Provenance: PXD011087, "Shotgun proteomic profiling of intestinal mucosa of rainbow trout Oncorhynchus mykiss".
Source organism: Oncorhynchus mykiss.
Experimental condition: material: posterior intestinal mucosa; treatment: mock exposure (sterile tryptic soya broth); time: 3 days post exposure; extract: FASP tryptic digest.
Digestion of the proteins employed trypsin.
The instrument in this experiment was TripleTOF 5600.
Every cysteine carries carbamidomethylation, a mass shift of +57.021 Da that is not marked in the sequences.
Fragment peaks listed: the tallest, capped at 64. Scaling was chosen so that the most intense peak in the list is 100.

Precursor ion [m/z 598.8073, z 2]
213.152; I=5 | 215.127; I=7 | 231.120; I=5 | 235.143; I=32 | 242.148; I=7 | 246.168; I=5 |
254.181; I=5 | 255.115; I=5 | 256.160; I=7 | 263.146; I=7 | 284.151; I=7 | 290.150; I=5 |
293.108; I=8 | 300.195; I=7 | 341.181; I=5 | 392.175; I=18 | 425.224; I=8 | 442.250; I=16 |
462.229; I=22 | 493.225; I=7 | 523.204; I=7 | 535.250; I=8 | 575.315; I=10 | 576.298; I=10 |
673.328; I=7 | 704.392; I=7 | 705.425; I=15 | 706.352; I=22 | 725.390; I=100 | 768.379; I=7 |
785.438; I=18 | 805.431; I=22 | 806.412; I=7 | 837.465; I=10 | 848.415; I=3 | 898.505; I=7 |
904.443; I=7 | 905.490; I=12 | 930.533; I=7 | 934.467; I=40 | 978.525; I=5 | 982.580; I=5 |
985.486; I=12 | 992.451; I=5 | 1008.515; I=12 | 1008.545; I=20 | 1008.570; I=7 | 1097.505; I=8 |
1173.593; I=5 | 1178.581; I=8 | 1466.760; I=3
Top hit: VYEVMLATDR [high]
Modified residues: none
Molecular formula: C52H85N13O17S
Intensity explained: 30%
Cleavages seen: 7 of 9
Stretches of unproven order: V1-Y2, D9-R10
Interpreted peaks: y2 at 290.15; y4 at 462.23; y5 at 575.32; y6 at 706.35; y7 at 805.43; y8 at 934.47; b3 at 392.18; b7 at 806.41; a2 at 235.14